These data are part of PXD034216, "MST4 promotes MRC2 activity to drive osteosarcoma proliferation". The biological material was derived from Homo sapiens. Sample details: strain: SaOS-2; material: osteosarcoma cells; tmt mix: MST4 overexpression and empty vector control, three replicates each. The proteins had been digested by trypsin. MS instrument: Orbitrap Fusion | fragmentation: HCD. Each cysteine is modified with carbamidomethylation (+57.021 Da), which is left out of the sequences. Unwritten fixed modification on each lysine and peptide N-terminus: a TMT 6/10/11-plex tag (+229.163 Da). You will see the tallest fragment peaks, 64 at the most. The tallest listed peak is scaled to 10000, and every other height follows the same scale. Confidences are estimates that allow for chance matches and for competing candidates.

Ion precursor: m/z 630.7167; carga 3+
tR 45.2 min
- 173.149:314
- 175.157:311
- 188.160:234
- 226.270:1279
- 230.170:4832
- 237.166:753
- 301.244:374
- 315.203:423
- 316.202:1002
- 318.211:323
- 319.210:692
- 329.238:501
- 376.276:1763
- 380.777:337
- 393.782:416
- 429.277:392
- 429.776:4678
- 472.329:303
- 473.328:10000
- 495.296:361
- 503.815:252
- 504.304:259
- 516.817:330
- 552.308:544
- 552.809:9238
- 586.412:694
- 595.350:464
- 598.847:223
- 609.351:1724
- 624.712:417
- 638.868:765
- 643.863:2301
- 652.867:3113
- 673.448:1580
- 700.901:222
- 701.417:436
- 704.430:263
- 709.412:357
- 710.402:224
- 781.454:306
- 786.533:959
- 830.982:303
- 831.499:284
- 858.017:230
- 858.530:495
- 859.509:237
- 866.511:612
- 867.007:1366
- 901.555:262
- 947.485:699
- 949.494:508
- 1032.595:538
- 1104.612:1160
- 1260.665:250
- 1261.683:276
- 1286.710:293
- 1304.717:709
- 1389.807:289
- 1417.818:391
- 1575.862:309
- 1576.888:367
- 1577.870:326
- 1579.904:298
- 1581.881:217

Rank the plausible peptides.
VKGDMDISLPK (0.99)

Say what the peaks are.
230.17 -> cleaved tag, 237.17 -> y2 2+, 301.24 -> a1, 329.24 -> b1, 376.28 -> y1, 429.78 -> b4 2+, 473.33 -> y2, 495.30 -> b5 2+, 552.81 -> b6 2+, 586.41 -> y3, 609.35 -> b7 2+, 624.71 -> precursor-H2O 3+, 643.86 -> b8-H2O 2+, 652.87 -> b8 2+, 673.45 -> y4, 700.90 -> b9-NH3 2+, 709.41 -> b9 2+, 781.45 -> y10 2+, 786.53 -> y5, 901.56 -> y6, 1032.60 -> y7, 1104.61 -> b6, 1286.71 -> b8-H2O, 1304.72 -> b8, 1389.81 -> a9, 1417.82 -> b9

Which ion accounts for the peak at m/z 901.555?
The signal at m/z 901.555 corresponds to y6, namely the last 6 residues (DISLPK), charge 1+.

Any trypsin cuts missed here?
1 (after K2).

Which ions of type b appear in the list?
b1, b4, b5, b6, b7, b8 and b9.

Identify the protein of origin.
Neuroblast differentiation-associated protein AHNAK (AHNAK, Q09666), residues 4607 to 4617.